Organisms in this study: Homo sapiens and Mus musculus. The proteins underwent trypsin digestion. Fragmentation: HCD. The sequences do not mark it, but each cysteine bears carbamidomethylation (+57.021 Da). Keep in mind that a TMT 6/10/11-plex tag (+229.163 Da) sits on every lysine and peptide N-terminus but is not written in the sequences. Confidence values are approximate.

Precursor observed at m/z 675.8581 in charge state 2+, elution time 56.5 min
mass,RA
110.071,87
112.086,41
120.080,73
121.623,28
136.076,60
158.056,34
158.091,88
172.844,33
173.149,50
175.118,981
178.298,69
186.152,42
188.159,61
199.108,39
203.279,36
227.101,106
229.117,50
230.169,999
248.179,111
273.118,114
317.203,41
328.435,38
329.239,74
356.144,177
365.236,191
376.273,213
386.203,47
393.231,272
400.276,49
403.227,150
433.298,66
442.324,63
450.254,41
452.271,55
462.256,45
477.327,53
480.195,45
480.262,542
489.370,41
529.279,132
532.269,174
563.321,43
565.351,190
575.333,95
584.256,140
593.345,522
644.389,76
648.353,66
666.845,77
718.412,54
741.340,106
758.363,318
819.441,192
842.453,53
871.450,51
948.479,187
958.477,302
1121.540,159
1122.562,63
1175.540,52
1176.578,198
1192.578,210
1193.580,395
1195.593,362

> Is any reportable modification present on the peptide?
No, none to report.

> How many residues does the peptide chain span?
9 residues.

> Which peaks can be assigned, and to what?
[(175.12, "y1+"), (403.23, "y3+"), (532.27, "y4+"), (758.36, "y6+"), (871.45, "y7+"), (958.48, "y8+"), (393.23, "b1+"), (480.26, "b2+"), (593.35, "b3+"), (819.44, "b5+"), (948.48, "b6+"), (158.09, "y1-NH3+"), (273.12, "y2-NH3+"), (386.20, "y3-NH3+"), (741.34, "y6-NH3+"), (462.26, "b2-H2O+"), (575.33, "b3-H2O+"), (365.24, "a1+"), (452.27, "a2+"), (565.35, "a3+"), (666.85, "precursor-H2O++"), (199.11, "internal PE-CO"), (227.10, "internal PE"), (229.12, "internal LD"), (356.14, "internal PEE"), (584.26, "internal PEELD"), (112.09, "Imm-R-NH3"), (136.08, "Imm-Y"), (230.17, "cleaved tag")]

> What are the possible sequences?
* YSIPEELDR, 99%